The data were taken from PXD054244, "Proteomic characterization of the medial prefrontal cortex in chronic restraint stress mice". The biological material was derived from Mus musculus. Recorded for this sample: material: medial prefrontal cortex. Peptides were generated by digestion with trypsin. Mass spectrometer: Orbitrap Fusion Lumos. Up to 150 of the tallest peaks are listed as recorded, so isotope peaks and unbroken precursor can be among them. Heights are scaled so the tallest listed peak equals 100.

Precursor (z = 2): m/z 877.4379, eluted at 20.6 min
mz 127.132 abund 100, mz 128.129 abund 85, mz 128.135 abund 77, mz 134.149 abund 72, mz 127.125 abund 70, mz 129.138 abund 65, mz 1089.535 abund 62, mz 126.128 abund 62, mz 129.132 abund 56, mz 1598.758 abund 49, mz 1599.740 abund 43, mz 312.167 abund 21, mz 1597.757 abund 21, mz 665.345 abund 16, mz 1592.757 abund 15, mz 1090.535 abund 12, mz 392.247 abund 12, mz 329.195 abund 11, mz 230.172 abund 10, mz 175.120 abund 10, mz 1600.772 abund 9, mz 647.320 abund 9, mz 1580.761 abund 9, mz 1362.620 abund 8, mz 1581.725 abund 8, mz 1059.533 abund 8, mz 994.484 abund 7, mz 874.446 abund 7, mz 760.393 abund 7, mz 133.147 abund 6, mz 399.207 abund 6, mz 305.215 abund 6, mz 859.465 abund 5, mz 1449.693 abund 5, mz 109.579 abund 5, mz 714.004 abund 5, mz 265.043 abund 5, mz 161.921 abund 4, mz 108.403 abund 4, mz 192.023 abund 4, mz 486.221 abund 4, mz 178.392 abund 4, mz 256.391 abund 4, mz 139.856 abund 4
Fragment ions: 175.120 y1 +R | 329.195 y3 +PG | 647.320 y7 | 760.393 y8 +L | 874.446 y9 +N | 1089.535 y11 +SQ | 1362.620 y14 +TGD | 392.247 b1 +[TMTpro]-S | 665.345 b4 +TGD | 994.484 b7 +SQN | 312.167 y3-NH3 | 399.207 y4-NH3 | 305.215 cleaved tag | 126.128 reporter | 127.125 reporter | 127.132 reporter | 128.129 reporter | 128.135 reporter | 129.132 reporter | 129.138 reporter | 133.147 reporter | 134.149 reporter | 1090.535 y11 iso1
Suggested sequence: [TMTpro]-STGDSQNLGSSSPGR, probability 99%
PTMs: a TMTpro tag on the N-terminus; Monoisotopic mass: 1752.8563 Da; Error: +2.8 ppm; Cleavages seen: 7 of 14; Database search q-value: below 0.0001; Species: Mus musculus; Neutral mass: 1752.861 Da; Residues the ladder does not order: T2-D4, S5-Q6, G9-S12, P13-G14